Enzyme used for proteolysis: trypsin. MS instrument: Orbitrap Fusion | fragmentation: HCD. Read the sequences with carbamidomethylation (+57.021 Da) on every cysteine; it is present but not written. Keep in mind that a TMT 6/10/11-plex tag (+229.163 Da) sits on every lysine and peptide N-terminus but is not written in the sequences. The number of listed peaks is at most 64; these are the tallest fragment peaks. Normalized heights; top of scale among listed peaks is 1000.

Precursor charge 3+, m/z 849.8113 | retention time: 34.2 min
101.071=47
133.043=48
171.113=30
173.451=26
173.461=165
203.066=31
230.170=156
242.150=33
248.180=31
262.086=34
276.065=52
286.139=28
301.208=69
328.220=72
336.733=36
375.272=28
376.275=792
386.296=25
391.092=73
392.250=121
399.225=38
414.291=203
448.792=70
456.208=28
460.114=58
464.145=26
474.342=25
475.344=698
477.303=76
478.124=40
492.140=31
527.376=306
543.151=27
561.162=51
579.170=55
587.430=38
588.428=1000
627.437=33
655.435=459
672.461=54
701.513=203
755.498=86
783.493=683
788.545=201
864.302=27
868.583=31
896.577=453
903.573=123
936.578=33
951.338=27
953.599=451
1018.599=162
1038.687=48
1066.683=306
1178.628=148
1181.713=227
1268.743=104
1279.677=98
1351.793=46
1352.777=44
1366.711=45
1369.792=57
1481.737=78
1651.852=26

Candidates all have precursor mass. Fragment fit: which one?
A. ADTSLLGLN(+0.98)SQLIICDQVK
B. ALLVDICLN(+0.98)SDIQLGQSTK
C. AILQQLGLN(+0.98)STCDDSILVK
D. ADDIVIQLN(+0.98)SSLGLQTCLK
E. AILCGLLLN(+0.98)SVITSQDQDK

Candidate C. How many b and y ions match? 3 for A, 4 for B, 23 for C, 2 for D and 4 for E.

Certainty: high
Fragment assignments:
| m/z | ion |
|---|---|
| 376.28 | y1 +K |
| 475.34 | y2 +V |
| 588.43 | y3 +L |
| 701.51 | y4 +I |
| 788.55 | y5 +S |
| 903.57 | y6 +D |
| 1018.60 | y7 +D |
| 1178.63 | y8 +C |
| 1279.68 | y9 +T |
| 1366.71 | y10 +S |
| 1481.74 | y11 +N(+0.98) |
| 1651.85 | y13 +GL |
| 301.21 | b1 +A |
| 414.29 | b2 +I |
| 527.38 | b3 +L |
| 655.44 | b4 +Q |
| 783.49 | b5 +Q |
| 896.58 | b6 +L |
| 953.60 | b7 +G |
| 1066.68 | b8 +L |
| 1181.71 | b9 +N(+0.98) |
| 1268.74 | b10 +S |
| 1369.79 | b11 +T |
| 936.58 | b7-NH3 |
| 386.30 | a2 |
| 627.44 | a4 |
| 755.50 | a5 |
| 868.58 | a6 |
| 1038.69 | a8 |
| 171.11 | int(LG) |
| 203.07 | int(N(+0.98)S) |
| 242.15 | int(LQ) |
| 262.09 | int(TC) |
| 276.07 | int(CD) |
| 286.14 | int(GLN(+0.98)) |
| 391.09 | int(CDD) |
| 399.23 | int(LGLN(+0.98)) |
| 464.15 | int(N(+0.98)STC) |
| 478.12 | int(CDDS) |
| 492.14 | int(TCDD) |
| 101.07 | Q immonium |
| 133.04 | C(cam) immonium |
| 230.17 | intact tag |